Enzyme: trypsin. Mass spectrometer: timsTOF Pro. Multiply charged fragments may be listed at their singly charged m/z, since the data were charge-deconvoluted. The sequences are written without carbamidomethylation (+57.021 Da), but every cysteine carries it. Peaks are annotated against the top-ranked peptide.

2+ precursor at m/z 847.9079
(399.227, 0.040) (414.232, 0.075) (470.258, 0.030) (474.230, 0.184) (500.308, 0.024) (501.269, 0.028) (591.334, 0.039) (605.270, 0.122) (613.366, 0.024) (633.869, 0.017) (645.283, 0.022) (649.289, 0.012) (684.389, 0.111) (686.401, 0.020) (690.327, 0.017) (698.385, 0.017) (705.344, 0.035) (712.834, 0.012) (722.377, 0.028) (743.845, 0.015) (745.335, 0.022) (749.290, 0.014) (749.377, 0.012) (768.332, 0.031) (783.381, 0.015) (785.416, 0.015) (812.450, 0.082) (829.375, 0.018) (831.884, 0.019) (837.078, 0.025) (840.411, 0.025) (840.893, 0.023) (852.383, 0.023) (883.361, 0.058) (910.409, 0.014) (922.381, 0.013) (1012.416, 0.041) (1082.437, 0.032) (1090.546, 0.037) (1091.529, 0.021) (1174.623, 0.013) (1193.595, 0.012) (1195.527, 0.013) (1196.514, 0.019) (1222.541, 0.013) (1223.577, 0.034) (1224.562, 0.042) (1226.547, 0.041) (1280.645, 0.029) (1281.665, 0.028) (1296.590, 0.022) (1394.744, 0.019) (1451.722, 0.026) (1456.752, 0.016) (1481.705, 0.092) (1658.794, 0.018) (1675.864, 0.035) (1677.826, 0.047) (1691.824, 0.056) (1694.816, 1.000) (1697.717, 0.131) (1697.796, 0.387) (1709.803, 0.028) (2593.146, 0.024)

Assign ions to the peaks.
* 474.230 = y(4)
* 605.270 = y(5)
* 768.332 = y(6)
* 883.361 = y(7)
* 1296.590 = y(10)
* 705.344 = y(11)(2+)
* 399.227 = b(4)
* 470.258 = b(5)
* 684.389 = b(6)
* 812.450 = b(7)
* 1090.546 = b(9)
* 414.232 = internal AK[+86.0368]Q

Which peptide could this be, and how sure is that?
DVALAK[+86.0368]QDYMPSDR (90%)

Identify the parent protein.
Phytanoyl-CoA dioxygenase, peroxisomal (Phyh, O35386), residues 103 to 116.

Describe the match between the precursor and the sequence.
A theoretical m/z of 847.9063 puts the error at +1.8 ppm.